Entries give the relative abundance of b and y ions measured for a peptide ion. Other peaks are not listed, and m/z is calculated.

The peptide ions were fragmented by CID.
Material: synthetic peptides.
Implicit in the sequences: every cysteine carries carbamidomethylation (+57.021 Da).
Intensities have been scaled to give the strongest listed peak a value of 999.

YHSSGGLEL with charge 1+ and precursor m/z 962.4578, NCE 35
#1 (831.363; 999) b8
#2 (799.394; 80) y8
#3 (702.321; 599) b7
#4 (662.336; 210) y7
#5 (589.237; 80) b6
#6 (575.304; 50) y6
#7 (532.215; 50) b5
#8 (488.271; 10) y5
#9 (475.194; 20) b4
#10 (388.162; 70) b3
#11 (374.229; 20) y3
#12 (301.130; 90) b2

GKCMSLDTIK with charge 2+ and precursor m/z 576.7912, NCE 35
#1 (1006.470; 150) b9
#2 (967.459; 999) y8
#3 (893.386; 40) b8
#4 (807.428; 470) y7
#5 (792.338; 220) b7
#6 (677.311; 120) b6
#7 (676.388; 310) y6
#8 (589.356; 70) y5
#9 (564.227; 50) b5
#10 (548.280; 130) y9^2+
#11 (503.738; 20) b9^2+
#12 (484.233; 100) y8^2+
#13 (477.195; 100) b4
#14 (476.271; 90) y4
#15 (447.196; 20) b8^2+
#16 (361.245; 200) y3
#17 (346.154; 110) b3
#18 (260.197; 20) y2
#19 (186.124; 150) b2

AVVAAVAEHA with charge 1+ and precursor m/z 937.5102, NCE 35
#1 (866.473; 80) y9
#2 (848.462; 999) b9
#3 (767.405; 70) y8
#4 (711.404; 330) b8
#5 (668.336; 100) y7
#6 (597.299; 80) y6
#7 (582.361; 160) b7
#8 (526.262; 70) y5
#9 (511.324; 130) b6
#10 (427.194; 130) y4
#11 (412.255; 150) b5
#12 (356.156; 30) y3
#13 (341.218; 30) b4

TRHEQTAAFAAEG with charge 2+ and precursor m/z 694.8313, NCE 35
#1 (1184.581; 30) b11
#2 (1131.506; 20) y11
#3 (1113.544; 70) b10
#4 (1042.506; 130) b9
#5 (895.438; 120) b8
#6 (824.401; 70) b7
#7 (753.364; 30) b6
#8 (657.315; 999) b12^2+
#9 (652.316; 40) b5
#10 (636.299; 10) y7
#11 (592.794; 579) b11^2+
#12 (566.257; 20) y11^2+
#13 (565.262; 20) y6
#14 (557.275; 480) b10^2+
#15 (524.258; 20) b4
#16 (521.757; 170) b9^2+
#17 (494.225; 30) y5
#18 (448.223; 70) b8^2+
#19 (347.156; 20) y4
#20 (276.119; 10) y3
#21 (258.156; 10) b2

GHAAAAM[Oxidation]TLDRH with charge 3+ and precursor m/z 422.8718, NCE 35
#1 (641.337; 375) y5
#2 (556.269; 375) b11^2+
#3 (540.289; 375) y4
#4 (536.764; 999) y10^2+
#5 (501.245; 500) y9^2+
#6 (479.236; 250) b6
#7 (408.199; 250) b5
#8 (394.690; 125) y6^2+
#9 (364.163; 125) b8^2+
#10 (321.172; 125) y5^2+
#11 (312.178; 250) y2
#12 (214.106; 250) y3^2+
#13 (195.088; 500) b2
#14 (169.085; 250) b4^2+
#15 (156.077; 250) y1

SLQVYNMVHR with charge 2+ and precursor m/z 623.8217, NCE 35
#1 (1072.524; 170) b9
#2 (1046.520; 200) y8
#3 (935.466; 50) b8
#4 (918.461; 629) y7
#5 (836.397; 60) b7
#6 (819.393; 999) y6
#7 (705.357; 30) b6
#8 (656.330; 390) y5
#9 (591.314; 120) b5
#10 (580.306; 100) y9^2+
#11 (542.287; 160) y4
#12 (536.766; 10) b9^2+
#13 (523.764; 619) y8^2+
#14 (459.734; 10) y7^2+
#15 (428.250; 140) b4
#16 (411.246; 180) y3
#17 (410.200; 40) y6^2+
#18 (329.182; 220) b3
#19 (312.178; 190) y2
#20 (201.123; 70) b2

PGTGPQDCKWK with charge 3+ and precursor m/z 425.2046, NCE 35
#1 (736.345; 154) y5
#2 (653.289; 143) b7
#3 (621.318; 66) y4
#4 (588.777; 999) y10^2+
#5 (564.251; 99) b10^2+
#6 (560.266; 494) y9^2+
#7 (538.262; 44) b6
#8 (509.742; 187) y8^2+
#9 (481.232; 88) y7^2+
#10 (461.287; 22) y3
#11 (410.203; 22) b5
#12 (368.676; 44) y5^2+
#13 (333.192; 77) y2
#14 (313.151; 110) b4
#15 (311.163; 406) y4^2+
#16 (256.129; 22) b3
#17 (155.081; 55) b2
#18 (147.113; 22) y1

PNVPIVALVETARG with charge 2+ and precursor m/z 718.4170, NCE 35
#1 (1224.731; 40) y12
#2 (1125.663; 999) y11
#3 (1032.609; 30) b10
#4 (1028.610; 40) y10
#5 (915.526; 70) y9
#6 (903.566; 30) b9
#7 (816.457; 140) y8
#8 (804.498; 160) b8
#9 (745.420; 130) y7
#10 (691.414; 190) b7
#11 (680.901; 110) b13^2+
#12 (669.891; 20) y13^2+
#13 (632.336; 160) y6
#14 (620.377; 80) b6
#15 (612.869; 100) y12^2+
#16 (563.335; 50) y11^2+
#17 (533.268; 80) y5
#18 (521.308; 30) b5
#19 (514.809; 10) y10^2+
#20 (404.225; 40) y4
#21 (311.171; 220) b3
#22 (212.103; 90) b2